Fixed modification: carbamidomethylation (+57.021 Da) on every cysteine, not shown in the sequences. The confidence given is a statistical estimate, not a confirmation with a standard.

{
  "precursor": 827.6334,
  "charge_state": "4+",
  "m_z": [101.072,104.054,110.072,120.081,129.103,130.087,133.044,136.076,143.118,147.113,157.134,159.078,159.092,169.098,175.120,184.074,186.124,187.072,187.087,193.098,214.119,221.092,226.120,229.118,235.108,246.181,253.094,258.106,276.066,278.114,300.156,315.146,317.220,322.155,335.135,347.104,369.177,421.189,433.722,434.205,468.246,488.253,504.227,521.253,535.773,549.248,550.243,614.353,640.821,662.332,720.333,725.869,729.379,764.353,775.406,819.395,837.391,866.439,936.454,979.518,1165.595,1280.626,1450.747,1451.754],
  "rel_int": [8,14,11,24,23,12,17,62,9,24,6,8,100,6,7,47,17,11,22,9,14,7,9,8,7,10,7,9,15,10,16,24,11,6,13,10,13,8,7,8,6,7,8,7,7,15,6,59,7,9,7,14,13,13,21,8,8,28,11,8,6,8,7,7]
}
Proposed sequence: GAWYALDAACDMGYNVVGLDWLHDPAEAVK
Confidence: highly likely
Calculated monoisotopic mass: 3306.5114 Da
Mass error: -2.1 ppm
Explained intensity: 77%
Backbone bonds with an ion: 14 of 29
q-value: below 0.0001
Source protein: Uroporphyrinogen decarboxylase (NCU02771, Q7SE23)
Residues: 292-321
Taxon: Neurospora crassa
Precursor neutral mass: 3306.504 Da
Order not shown by the fragments: G1-W3, Y4-A5, D7-V16, G18-L19, P25-E27
What each peak is: a(2)+ (101.072); M immonium (104.054); H immonium (110.072); y(1)-H2O+ (129.103); y(1)-NH3+ (130.087); C(cam) immonium (133.044); Y immonium (136.076); y(1)+ (147.113); internal-DA-CO (159.078); W immonium (159.092); internal-PA (169.098); internal-NV-CO (186.124); internal-DA (187.072); internal-GY-CO (193.098); internal-NV (214.119); internal-GY (221.092); internal-LD (229.118); internal-YA (235.108); y(2)+ (246.181); internal-HD (253.094); internal-CD (276.066); internal-YN (278.114); internal-ALD (300.156); b(3)+ (315.146); y(3)+ (317.220); internal-GYN (335.135); internal-ACD (347.104); internal-PAEA (369.177); internal-AWY (421.189); y(8)++ (433.722); internal-GYNV (434.205); internal-PAEAV (468.246); a(5)+ (521.253); b(5)+ (549.248); y(6)+ (614.353); y(11)++ (640.821); b(6)+ (662.332); y(13)++ (725.869); y(7)+ (729.379); y(14)++ (775.406); y(8)+ (866.439); y(9)+ (979.518); y(10)+ (1165.595); y(11)+ (1280.626); y(13)+ (1450.747); y(13)+ M+1 (1451.754)

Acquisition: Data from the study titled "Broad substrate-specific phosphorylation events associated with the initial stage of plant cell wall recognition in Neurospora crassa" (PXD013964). Derived from Neurospora crassa. Sample details: strain: FGSC 2489; genotype: wild type; medium: Vogel's salts, pre-grown on 2% sucrose; treatment: D-xylose; dose: 2 mM; time: 2 minute. The proteins were cleaved with trypsin. Spectrometer: Q Exactive.